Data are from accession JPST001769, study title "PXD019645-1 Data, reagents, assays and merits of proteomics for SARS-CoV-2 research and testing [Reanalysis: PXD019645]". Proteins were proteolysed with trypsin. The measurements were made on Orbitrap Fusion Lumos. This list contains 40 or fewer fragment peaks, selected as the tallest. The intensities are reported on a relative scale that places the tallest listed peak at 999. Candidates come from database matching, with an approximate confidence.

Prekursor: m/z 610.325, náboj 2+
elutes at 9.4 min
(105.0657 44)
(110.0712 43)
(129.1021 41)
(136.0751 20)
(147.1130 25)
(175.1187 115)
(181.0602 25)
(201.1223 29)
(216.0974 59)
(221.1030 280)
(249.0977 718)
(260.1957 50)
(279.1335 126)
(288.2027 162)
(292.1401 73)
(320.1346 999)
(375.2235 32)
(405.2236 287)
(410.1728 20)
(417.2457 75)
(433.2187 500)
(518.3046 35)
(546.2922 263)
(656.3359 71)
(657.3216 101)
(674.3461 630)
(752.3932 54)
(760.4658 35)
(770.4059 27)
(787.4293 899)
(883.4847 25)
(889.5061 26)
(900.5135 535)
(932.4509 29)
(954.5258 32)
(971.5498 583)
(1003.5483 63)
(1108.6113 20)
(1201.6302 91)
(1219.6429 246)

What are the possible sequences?
[Gln->pyro-Glu]-QHALLQEELR (confidence 99%)

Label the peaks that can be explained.
Imm-H 110.07
y1 175.12
a2 221.10
b2 249.10
y2 288.20
a3 292.14
b3 320.13
a4 405.22
y3 417.25
b4 433.22
y4 546.29
y5-H2O 656.34
y5-NH3 657.32
y5 674.35
y6-NH3 770.41
y6 787.43
y7-NH3 883.48
y7 900.51
b8 932.45
y8-NH3 954.53
y8 971.55
y9 1108.61
parent 1219.64

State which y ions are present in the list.
y1, y2, y3, y4, y5, y6, y7, y8 and y9.

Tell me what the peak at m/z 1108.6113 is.
m/z 1108.6113: y9, the last 9 residues (HALLQEELR), charge 1+.

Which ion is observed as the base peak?
Assignment for m/z 320.1346: b3, i.e. the first 3 residues (QHA), charge 1+.

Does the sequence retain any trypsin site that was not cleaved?
No missed sites.